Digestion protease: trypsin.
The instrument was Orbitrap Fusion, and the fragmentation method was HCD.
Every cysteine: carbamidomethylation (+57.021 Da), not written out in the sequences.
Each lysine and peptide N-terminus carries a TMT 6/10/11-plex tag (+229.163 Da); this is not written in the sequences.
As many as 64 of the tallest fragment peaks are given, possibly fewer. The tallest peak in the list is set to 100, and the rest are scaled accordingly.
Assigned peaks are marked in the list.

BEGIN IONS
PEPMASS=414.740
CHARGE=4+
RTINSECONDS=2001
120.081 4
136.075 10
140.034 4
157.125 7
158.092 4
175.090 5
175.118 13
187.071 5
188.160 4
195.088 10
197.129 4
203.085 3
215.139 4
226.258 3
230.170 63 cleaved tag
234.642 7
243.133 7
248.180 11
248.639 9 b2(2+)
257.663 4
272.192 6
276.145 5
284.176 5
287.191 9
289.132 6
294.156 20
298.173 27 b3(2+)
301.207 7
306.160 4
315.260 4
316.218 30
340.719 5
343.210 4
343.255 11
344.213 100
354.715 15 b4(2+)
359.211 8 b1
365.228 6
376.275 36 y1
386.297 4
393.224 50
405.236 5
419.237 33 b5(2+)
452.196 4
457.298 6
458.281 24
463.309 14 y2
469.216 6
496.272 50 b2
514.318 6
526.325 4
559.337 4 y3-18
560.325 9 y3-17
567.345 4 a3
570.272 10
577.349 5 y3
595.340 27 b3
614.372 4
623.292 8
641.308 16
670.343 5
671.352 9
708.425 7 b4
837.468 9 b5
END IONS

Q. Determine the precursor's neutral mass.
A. The value is 1654.931 Da, the product of (m/z − 1.00728) and 4.

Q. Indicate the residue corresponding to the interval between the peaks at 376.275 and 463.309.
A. The step is 87.034; serine (S) has residue mass 87.032 and matches it.

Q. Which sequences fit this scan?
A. EHVLELENSK
Confidence in the match: secure
Close rivals: -

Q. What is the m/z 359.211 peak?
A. Assignment for m/z 359.211: b1, i.e. the first residue (E), charge 1+.

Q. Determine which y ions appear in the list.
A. y1, y2 and y3.

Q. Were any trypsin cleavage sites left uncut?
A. No missed cleavages.